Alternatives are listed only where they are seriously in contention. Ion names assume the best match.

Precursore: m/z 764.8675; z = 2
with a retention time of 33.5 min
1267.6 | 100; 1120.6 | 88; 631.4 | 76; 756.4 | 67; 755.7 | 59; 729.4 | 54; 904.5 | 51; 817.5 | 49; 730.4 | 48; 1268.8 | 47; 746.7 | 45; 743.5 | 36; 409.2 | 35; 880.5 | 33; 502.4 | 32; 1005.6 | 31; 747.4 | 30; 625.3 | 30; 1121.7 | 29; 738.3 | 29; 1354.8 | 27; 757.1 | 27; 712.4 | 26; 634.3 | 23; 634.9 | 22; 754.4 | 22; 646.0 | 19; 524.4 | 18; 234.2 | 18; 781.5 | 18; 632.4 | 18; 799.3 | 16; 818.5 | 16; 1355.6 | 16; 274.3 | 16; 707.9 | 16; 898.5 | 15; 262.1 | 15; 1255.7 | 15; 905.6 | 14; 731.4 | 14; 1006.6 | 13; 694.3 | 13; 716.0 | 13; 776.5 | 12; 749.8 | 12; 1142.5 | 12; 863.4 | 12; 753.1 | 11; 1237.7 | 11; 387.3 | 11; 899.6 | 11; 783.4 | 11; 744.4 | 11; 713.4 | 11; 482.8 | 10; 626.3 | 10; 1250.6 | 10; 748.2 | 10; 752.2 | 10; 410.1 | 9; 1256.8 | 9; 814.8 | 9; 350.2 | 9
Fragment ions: [(274.3, "y2 +VR"), (387.3, "y3 +I"), (502.4, "y4 +D"), (631.4, "y5 +E"), (817.5, "y7 +SV"), (904.5, "y8 +S"), (1005.6, "y9 +T"), (1120.6, "y10 +D"), (1267.6, "y11 +F"), (707.9, "y12²⁺ +F"), (262.1, "b2 +NF"), (409.2, "b3 +F"), (524.4, "b4 +D"), (625.3, "b5 +T"), (712.4, "b6 +S"), (799.3, "b7 +S"), (898.5, "b8 +V"), (1142.5, "b10 +ED"), (1255.7, "b11 +I"), (1354.8, "b12 +V"), (1250.6, "y11-NH3"), (694.3, "b6-H2O"), (781.5, "b7-H2O"), (880.5, "b8-H2O"), (1237.7, "b11-H2O"), (234.2, "a2"), (755.7, "parent-H2O²⁺"), (410.1, "b3 iso1"), (626.3, "b5 iso1"), (632.4, "y5 iso1"), (818.5, "y7 iso1"), (899.6, "b8 iso1"), (905.6, "y8 iso1"), (1006.6, "y9 iso1"), (1121.7, "y10 iso1"), (1256.8, "b11 iso1"), (1268.8, "y11 iso1"), (1355.6, "b12 iso1")]
Candidate: NFFDTSSVEDIVR, 99%
Calculated monoisotopic mass: 1527.7205 Da | From protein: UDP-glucose 6-dehydrogenase (B2M23_07255, A0AAC9QTH5) | Position in protein: 90-102 | Observed mass: 1527.720 Da | Order not fixed by the main ion series: none

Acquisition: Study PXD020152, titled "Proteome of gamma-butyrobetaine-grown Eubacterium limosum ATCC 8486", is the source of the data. Sample from Eubacterium limosum. Sample details: strain: ATCC 8486; genome: CP019962.1; material: cells; treatment: gamma-butyrobetaine as growth substrate; dose: 50 mM; medium: defined anaerobic low salt medium. The digest was prepared with trypsin. Measurements were performed with Orbitrap Fusion as the instrument. The fragment scans are low resolution (about ±0.5 m/z).